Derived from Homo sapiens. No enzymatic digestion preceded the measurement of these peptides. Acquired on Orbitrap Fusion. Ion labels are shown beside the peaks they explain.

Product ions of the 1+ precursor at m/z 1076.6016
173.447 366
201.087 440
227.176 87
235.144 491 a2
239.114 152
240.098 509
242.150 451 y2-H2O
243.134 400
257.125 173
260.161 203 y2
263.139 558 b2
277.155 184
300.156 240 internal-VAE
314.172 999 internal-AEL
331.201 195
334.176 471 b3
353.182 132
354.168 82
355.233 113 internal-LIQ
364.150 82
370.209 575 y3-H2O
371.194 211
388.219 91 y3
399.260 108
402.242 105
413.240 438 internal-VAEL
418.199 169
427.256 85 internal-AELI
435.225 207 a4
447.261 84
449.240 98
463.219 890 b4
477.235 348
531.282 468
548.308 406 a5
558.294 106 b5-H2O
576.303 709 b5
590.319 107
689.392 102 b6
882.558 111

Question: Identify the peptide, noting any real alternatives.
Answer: YVAELIQQL
P(correct): 0.99
Other contenders: none

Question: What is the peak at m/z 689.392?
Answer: For m/z 689.392, the assignment is b6: the first 6 residues (YVAELI), charge 1+.

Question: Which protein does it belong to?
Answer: Large ribosomal subunit protein bL28m (MRPL28, Q13084), residues 230 to 238.

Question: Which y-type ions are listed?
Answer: y2 and y3.

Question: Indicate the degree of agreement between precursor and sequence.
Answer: The expected m/z is 1076.5986, making the error +2.8 ppm.